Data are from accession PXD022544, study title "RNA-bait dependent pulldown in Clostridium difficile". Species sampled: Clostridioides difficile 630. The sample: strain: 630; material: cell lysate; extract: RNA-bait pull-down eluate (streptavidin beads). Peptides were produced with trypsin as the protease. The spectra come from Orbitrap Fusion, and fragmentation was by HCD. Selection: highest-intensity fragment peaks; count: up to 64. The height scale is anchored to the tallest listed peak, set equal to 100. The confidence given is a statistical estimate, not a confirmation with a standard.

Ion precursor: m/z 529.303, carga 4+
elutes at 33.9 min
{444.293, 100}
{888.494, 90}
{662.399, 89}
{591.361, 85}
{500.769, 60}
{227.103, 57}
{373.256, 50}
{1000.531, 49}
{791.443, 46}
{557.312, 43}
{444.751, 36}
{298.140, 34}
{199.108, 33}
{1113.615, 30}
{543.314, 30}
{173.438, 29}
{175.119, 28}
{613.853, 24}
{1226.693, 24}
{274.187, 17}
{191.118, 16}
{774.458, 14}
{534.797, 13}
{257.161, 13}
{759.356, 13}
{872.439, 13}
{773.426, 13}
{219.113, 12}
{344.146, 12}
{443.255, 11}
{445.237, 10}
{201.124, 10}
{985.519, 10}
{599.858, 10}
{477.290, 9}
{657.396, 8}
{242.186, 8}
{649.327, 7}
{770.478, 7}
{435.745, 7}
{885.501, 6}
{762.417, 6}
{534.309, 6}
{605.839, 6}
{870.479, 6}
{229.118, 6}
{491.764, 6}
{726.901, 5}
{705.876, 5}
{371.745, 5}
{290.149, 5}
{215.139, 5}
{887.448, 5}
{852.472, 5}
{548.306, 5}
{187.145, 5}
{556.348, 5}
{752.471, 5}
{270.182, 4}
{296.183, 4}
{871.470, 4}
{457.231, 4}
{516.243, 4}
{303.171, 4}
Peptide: LKKGETLDDILPEAFAVVR
Match probability: 99%
Modifications: none
Molecular formula: C96H160N24O29
Explained intensity: 85%
Backbone bonds with an ion: 15 of 18
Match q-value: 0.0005
Protein: Protein translocase subunit SecA 2 (secA2, Q183M9)
Residues: 52-70
Protein's organism: Clostridioides difficile
Residues the ladder does not order: L1-K2, K3-E5
Fragment assignments:
175.119,y1
187.145,internal TL-CO
191.118,internal AF-CO
199.108,internal PE-CO
201.124,internal LD-CO
215.139,internal TL
219.113,internal AF
227.103,internal PE
229.118,internal LD
242.186,b2
257.161,y2-NH3
270.182,internal AVV
274.187,y2
290.149,internal AFA
296.183,y5^2
298.140,internal PEA
344.146,internal LDD
373.256,y3
435.745,y8-H2O^2
443.255,b8^2
444.293,y4
444.751,y8^2
457.231,internal LDDI
491.764,b9-H2O^2
500.769,b9^2
516.243,internal PEAFA
548.306,b10-H2O^2
556.348,b5
557.312,b10^2
591.361,y5
613.853,b11^2
657.396,b6
662.399,y6
726.901,b13^2
752.471,b7-H2O
762.417,b14^2
770.478,b7
773.426,y7-H2O
791.443,y7
870.479,y8-H2O
871.470,b16^2
885.501,b8
888.494,y8
1000.531,b9
1113.615,b10
1226.693,b11